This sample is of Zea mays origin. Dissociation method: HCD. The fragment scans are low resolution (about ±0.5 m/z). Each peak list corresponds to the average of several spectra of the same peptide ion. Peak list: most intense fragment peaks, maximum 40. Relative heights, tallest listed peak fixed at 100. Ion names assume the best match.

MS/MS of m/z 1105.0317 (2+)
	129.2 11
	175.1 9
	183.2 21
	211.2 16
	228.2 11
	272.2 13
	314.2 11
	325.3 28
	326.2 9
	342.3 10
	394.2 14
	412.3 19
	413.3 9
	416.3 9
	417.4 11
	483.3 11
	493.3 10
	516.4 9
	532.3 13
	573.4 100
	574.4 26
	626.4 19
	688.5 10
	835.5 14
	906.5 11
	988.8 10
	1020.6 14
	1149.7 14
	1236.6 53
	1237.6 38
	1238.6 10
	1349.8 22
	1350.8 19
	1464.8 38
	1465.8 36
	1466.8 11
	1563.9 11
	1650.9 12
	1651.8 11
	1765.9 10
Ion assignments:
* 573.4 = y5
* 1236.6 = y11
* 1464.8 = y13
* 1237.6 = y11 13C
* 1465.8 = y13 13C
* 574.4 = y5 13C
* 1349.8 = y12
* 1350.8 = y12 13C
* 1149.7 = y10
* 835.5 = y7
* 1020.6 = y9
* 272.2 = y2
* 1650.9 = y15
* 314.2 = b3-18
* 906.5 = y8
* 1651.8 = y15 13C
* 417.4 = a4
* 1563.9 = y14
* 688.5 = y6
* 175.1 = y1
* 516.4 = y4
Proposed sequence: FSPLNSVDISENAFDGPFPR
Certainty: very high
Elemental formula: C100H145N25O32; Calculated mass: 2208.0487 Da; Share of listed intensity explained: 66%; Residues the ladder does not order: F1-N5, P17-F18